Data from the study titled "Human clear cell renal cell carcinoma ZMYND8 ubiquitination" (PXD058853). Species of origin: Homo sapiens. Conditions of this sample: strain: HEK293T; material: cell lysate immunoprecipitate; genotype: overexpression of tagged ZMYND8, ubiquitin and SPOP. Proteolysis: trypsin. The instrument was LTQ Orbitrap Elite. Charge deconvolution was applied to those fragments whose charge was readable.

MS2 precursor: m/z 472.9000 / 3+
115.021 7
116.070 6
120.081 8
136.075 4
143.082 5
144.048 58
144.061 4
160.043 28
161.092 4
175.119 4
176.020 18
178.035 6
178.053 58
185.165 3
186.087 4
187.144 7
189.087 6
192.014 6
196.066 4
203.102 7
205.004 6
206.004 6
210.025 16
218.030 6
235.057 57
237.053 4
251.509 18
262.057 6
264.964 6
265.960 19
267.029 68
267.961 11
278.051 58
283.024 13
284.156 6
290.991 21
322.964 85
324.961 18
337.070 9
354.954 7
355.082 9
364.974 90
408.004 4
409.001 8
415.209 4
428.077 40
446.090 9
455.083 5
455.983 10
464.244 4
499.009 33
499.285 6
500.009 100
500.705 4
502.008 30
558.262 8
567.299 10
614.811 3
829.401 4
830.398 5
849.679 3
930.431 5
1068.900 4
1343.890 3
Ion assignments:
m/z 120.081: Imm-F
m/z 161.092: a2
m/z 175.119: y1
m/z 189.087: b2
m/z 284.156: y5++
m/z 415.209: y7++
m/z 558.262: y10++
m/z 567.299: y5
m/z 614.811: y11++
m/z 829.401: y7
m/z 930.431: y8
Suggested sequence: STLGQTDFPAHSR
Match confidence: very likely
Next best: none
Formula: C60H93N19O21; Calculated monoisotopic mass: 1415.6793 Da; Matched intensity: 6%; Source protein: Chromodomain-helicase-DNA-binding protein 2 (CHD2, O14647); Protein positions: 391-403; Species: Homo sapiens; Precursor neutral mass: 1415.678 Da